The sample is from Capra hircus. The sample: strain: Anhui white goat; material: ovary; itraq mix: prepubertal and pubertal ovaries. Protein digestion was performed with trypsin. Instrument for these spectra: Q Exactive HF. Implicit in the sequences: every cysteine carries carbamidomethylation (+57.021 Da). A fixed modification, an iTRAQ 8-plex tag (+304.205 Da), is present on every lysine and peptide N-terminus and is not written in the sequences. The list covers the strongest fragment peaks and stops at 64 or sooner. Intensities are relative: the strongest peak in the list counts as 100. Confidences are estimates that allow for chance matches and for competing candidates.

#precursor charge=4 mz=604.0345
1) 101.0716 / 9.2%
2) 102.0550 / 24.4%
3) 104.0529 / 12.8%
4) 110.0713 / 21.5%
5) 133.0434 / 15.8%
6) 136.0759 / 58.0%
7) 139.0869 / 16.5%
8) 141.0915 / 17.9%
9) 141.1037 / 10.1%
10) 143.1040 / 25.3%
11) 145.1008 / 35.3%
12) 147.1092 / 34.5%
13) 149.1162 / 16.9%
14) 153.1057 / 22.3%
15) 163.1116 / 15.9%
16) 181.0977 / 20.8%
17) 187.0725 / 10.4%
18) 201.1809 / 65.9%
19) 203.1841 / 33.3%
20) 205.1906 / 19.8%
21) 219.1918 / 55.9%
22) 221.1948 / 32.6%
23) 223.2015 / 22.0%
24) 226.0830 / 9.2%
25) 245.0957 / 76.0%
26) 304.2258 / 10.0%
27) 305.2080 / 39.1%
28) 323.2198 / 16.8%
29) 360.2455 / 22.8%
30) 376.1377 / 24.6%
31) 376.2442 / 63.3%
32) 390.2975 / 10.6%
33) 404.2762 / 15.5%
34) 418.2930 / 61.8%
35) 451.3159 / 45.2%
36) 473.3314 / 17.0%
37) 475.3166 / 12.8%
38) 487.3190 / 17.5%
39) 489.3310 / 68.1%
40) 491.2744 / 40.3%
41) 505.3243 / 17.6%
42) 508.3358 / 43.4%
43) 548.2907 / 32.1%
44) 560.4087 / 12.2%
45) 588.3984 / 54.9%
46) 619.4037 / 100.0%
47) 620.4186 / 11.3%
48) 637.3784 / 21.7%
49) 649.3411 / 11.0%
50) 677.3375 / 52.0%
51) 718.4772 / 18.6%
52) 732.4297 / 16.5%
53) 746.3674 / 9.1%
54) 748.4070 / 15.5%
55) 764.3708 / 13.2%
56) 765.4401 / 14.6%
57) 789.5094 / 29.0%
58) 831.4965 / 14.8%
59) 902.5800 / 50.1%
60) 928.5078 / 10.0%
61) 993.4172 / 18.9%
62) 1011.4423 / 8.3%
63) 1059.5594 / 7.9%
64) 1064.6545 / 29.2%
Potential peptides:
  ADGESCSVPM[+15.9949]MYQEGK	0.50
  ADGESCSVPMM[+15.9949]YQEGK	0.50
The doubt is over which residue is modified.
Protein: Antithrombin-III (SERPINC1, A0A452E4U5)
Organism: Capra hircus
What each peak is for the leading candidate:
1) 101.0716 / 9.2% <Q immonium>
2) 102.0550 / 24.4% <E immonium>
3) 104.0529 / 12.8% <M immonium>
4) 110.0713 / 21.5% <none>
5) 133.0434 / 15.8% <C(cam) immonium>
6) 136.0759 / 58.0% <Y immonium>
7) 139.0869 / 16.5% <none>
8) 141.0915 / 17.9% <none>
9) 141.1037 / 10.1% <none>
10) 143.1040 / 25.3% <none>
11) 145.1008 / 35.3% <none>
12) 147.1092 / 34.5% <none>
13) 149.1162 / 16.9% <none>
14) 153.1057 / 22.3% <none>
15) 163.1116 / 15.9% <none>
16) 181.0977 / 20.8% <none>
17) 187.0725 / 10.4% <none>
18) 201.1809 / 65.9% <none>
19) 203.1841 / 33.3% <none>
20) 205.1906 / 19.8% <none>
21) 219.1918 / 55.9% <none>
22) 221.1948 / 32.6% <none>
23) 223.2015 / 22.0% <none>
24) 226.0830 / 9.2% <none>
25) 245.0957 / 76.0% <none>
26) 304.2258 / 10.0% <none>
27) 305.2080 / 39.1% <none>
28) 323.2198 / 16.8% <none>
29) 360.2455 / 22.8% <none>
30) 376.1377 / 24.6% <none>
31) 376.2442 / 63.3% <b1>
32) 390.2975 / 10.6% <none>
33) 404.2762 / 15.5% <none>
34) 418.2930 / 61.8% <none>
35) 451.3159 / 45.2% <y1>
36) 473.3314 / 17.0% <none>
37) 475.3166 / 12.8% <none>
38) 487.3190 / 17.5% <none>
39) 489.3310 / 68.1% <none>
40) 491.2744 / 40.3% <b2>
41) 505.3243 / 17.6% <none>
42) 508.3358 / 43.4% <y2>
43) 548.2907 / 32.1% <b3>
44) 560.4087 / 12.2% <none>
45) 588.3984 / 54.9% <none>
46) 619.4037 / 100.0% <none>
47) 620.4186 / 11.3% <none>
48) 637.3784 / 21.7% <y3>
49) 649.3411 / 11.0% <a4>
50) 677.3375 / 52.0% <b4>
51) 718.4772 / 18.6% <none>
52) 732.4297 / 16.5% <none>
53) 746.3674 / 9.1% <b5-H2O>
54) 748.4070 / 15.5% <y4-NH3>
55) 764.3708 / 13.2% <b5>
56) 765.4401 / 14.6% <y4>
57) 789.5094 / 29.0% <none>
58) 831.4965 / 14.8% <none>
59) 902.5800 / 50.1% <none>
60) 928.5078 / 10.0% <y5>
61) 993.4172 / 18.9% <b7-H2O>
62) 1011.4423 / 8.3% <b7>
63) 1059.5594 / 7.9% <y6>
64) 1064.6545 / 29.2% <none>